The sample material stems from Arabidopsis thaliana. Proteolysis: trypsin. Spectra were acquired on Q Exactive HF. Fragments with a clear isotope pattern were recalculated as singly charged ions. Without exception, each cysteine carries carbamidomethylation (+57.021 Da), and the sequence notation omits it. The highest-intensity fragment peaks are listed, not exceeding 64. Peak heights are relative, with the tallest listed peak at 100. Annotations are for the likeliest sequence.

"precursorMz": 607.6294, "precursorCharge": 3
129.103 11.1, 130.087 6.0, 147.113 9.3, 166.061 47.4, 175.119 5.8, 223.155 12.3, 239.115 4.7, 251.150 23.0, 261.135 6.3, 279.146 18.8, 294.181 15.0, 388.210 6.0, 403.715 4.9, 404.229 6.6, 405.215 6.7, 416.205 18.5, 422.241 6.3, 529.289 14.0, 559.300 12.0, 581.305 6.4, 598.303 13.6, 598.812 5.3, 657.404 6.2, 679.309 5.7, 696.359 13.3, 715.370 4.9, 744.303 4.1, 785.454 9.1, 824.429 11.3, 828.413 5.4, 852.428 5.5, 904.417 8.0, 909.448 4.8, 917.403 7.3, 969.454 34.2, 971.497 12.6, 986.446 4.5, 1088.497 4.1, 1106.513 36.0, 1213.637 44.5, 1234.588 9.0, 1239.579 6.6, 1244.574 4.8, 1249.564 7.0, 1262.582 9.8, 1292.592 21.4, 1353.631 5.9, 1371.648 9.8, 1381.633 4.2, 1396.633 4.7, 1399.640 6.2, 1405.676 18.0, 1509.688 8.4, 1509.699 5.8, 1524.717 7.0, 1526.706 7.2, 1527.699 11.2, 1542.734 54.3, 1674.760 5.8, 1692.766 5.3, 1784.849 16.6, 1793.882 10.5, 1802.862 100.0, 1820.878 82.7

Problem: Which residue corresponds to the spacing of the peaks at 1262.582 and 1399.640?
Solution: The gap comes to 137.058. The residue that fits is histidine (H), residue mass 137.059.

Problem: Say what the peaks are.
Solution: [(147.113, "y1 +K"), (294.181, "y2 +F"), (422.241, "y3 +Q"), (559.300, "y4 +H"), (696.359, "y5 +H"), (969.454, "y8 +GSE"), (1106.513, "y9 +H"), (1292.592, "y10 +W"), (1405.676, "y11 +I"), (1542.734, "y12 +H"), (828.413, "y13(2+) +I"), (166.061, "b1 +(fo)-H"), (279.146, "b2 +I"), (416.205, "b3 +H"), (529.289, "b4 +I"), (715.370, "b5 +W"), (852.428, "b6 +H"), (909.448, "b7 +G"), (1262.582, "b10 +SEH"), (1399.640, "b11 +H"), (1527.699, "b12 +Q"), (1674.760, "b13 +F"), (129.103, "y1-H2O"), (130.087, "y1-NH3"), (404.229, "y3-H2O"), (405.215, "y3-NH3"), (1088.497, "y9-H2O"), (1524.717, "y12-H2O"), (261.135, "b2-H2O"), (1244.574, "b10-H2O"), (1381.633, "b11-H2O"), (1509.688, "b12-H2O"), (251.150, "a2"), (388.210, "a3"), (824.429, "a6"), (1234.588, "a10"), (1371.648, "a11"), (1820.878, "prec")]

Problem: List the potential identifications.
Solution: (fo)-HIHIWHGSEHHQFK
P(correct): 0.90
Could also be: nothing close

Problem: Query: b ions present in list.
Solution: b1, b2, b3, b4, b5, b6, b7, b10, b11, b12 and b13.

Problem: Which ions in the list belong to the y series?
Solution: y1, y2, y3, y4, y5, y8, y9, y10, y11, y12 and y13.

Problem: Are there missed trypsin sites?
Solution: None.